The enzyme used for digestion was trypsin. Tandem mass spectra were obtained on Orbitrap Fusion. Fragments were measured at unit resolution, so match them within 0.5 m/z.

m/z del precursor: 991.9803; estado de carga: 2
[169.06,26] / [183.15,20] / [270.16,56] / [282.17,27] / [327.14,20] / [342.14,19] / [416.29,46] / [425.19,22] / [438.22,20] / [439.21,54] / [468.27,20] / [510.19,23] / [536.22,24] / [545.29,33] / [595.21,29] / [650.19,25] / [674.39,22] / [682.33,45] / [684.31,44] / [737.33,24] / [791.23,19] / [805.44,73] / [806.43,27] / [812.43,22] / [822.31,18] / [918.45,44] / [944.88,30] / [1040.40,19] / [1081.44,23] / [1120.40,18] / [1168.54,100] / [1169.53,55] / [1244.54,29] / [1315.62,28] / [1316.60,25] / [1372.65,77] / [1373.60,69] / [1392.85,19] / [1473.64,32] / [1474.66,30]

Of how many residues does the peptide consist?
It contains 17 residues.

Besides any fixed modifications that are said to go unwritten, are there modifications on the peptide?
Yes. The peptide carries the following: cyclisation to pyroglutamate on the N-terminus.

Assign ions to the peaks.
416.29 = y3, 545.29 = y4, 674.39 = y5, 805.44 = y6, 918.45 = y7, 1081.44 = y8, 1168.54 = y9, 1315.62 = y10, 1372.65 = y11, 1473.64 = y12, 737.33 = y12++, 342.14 = b3, 439.21 = b4, 510.19 = b5, 812.43 = y14-H2O++, 650.19 = b7-H2O, 806.43 = y6 M+1, 1169.53 = y9 M+1, 1316.60 = y10 M+1, 1373.60 = y11 M+1, 1474.66 = y12 M+1

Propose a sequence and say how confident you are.
(-17.03)-QETPATGFSYLMEELRK 99%

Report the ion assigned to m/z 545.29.
That's y4 at m/z 545.29, in other words the last 4 residues (ELRK), charge 1+.

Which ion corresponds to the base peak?
The peak at m/z 1168.54 is assigned to y9, which represents the last 9 residues (SYLMEELRK), charge 1+.

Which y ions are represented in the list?
y3, y4, y5, y6, y7, y8, y9, y10, y11 and y12.

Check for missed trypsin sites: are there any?
The enzyme failed to cut after R16, giving a count of 1.